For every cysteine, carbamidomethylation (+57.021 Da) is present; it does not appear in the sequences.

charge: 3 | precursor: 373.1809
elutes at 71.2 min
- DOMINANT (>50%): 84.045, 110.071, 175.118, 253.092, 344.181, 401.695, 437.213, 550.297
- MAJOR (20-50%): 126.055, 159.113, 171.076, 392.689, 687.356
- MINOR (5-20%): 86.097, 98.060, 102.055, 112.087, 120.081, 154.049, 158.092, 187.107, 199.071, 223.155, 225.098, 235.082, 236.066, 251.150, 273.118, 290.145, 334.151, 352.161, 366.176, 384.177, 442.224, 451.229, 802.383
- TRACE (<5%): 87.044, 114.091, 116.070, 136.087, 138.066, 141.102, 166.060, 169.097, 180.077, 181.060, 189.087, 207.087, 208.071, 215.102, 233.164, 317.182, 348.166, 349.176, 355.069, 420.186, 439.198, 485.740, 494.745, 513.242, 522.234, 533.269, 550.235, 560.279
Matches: {"ESVDHLFDR": "99%"}
Mods: none
Precursor error: +0.8 ppm
Backbone bonds with an ion: 8 of 8
Precursor neutral mass: 1116.521 Da
Ions assigned:
550.30	y4
437.21	y3
253.09	internal DH
110.07	immonium H
175.12	y1
84.05	immonium E-H2O
401.70	y6 2+
344.18	y5 2+
159.11	internal SV-CO
687.36	y5
392.69	y6-H2O 2+
225.10	internal DH-CO
86.10	immonium L/I
802.38	y6
451.23	y7 2+
120.08	immonium F
366.18	internal DHL
290.15	y2
102.06	a1
352.16	internal VDH
223.16	internal HL-CO
251.15	internal HL
187.11	internal SV
199.07	b2-H2O
273.12	y2-NH3
158.09	y1-NH3
442.22	y7-H2O 2+
112.09	immonium R-NH3
420.19	y3-NH3
494.75	y8 2+
169.10	internal SV-H2O
513.24	internal DHLF
189.09	a2
533.27	y4-NH3
485.74	y8-H2O 2+
215.10	internal VD

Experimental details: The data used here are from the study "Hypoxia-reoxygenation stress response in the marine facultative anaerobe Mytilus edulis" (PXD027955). Material from Mytilus edulis was analysed. Recorded for this sample: material: digestive gland mitochondria; extract: phosphoprotein enrichment; treatment: normoxic control. For digestion, trypsin was used. The mass spectrometer was Q Exactive.